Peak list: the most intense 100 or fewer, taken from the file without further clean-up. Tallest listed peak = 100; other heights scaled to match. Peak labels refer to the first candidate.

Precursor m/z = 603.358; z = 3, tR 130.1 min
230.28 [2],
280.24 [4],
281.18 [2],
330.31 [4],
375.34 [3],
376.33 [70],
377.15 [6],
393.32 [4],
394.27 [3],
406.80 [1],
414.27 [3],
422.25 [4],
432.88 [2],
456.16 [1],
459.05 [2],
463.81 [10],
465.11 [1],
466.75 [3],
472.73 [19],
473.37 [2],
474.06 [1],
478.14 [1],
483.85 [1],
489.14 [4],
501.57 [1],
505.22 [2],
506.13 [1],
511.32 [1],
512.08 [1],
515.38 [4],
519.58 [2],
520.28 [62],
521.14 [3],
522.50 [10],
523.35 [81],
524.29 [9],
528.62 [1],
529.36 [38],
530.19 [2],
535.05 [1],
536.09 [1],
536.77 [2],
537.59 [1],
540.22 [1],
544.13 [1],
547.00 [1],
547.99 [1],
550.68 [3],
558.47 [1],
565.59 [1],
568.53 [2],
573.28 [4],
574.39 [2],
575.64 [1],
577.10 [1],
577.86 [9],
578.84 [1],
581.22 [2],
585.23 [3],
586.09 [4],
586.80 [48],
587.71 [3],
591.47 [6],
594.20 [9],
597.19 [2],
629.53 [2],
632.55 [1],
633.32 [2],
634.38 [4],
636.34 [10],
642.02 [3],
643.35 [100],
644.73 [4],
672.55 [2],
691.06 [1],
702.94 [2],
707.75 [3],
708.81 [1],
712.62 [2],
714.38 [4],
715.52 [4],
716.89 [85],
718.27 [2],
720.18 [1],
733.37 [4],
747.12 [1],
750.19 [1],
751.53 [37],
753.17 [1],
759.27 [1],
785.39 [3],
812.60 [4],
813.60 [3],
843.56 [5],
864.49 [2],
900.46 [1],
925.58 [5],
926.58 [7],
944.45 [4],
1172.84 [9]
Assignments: 376.33 = y1; 377.15 = y1 13C; 414.27 = b2; 422.25 = b6++; 432.88 = y5++; 463.81 = b7-H2O++; 472.73 = b7++; 515.38 = b3; 520.28 = b8-H2O++; 523.35 = y2; 524.29 = y2 13C; 529.36 = b8++; 577.86 = b9-H2O++; 586.80 = b9++; 636.34 = y3; 643.35 = b10++; 714.38 = b5; 716.89 = b11++; 751.53 = y4; 843.56 = b6; 864.49 = y5; 926.58 = b7-H2O; 944.45 = b7; 1172.84 = b9
Possible sequences:
1. (tmt)-AITAQETIDLFK(tmt), 99%
Formula: C77[13C]8H140N16[15N]2O24; Matched intensity: 78%; Bonds covered: 9 of 11; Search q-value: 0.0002; Protein: NAD(P) transhydrogenase, mitochondrial (PAPYR_8461, B0F474); Precursor neutral mass: 1807.052 Da; Order not fixed by the main ion series: A1-I2, A4-Q5

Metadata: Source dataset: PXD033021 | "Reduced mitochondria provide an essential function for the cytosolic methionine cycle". Taxon: Paratrimastix pyriformis. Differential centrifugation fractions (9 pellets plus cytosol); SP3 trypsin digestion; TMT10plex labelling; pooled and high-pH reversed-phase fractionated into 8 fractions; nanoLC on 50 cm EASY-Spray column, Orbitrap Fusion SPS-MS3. Conditions of this sample: material: cells; tmt channels: differential centrifugation subcellular fractions (LOPIT). Proteins were proteolysed with trypsin. Data were collected with CID fragmentation on Orbitrap Fusion. Expect fragment mass errors of up to 0.5 m/z.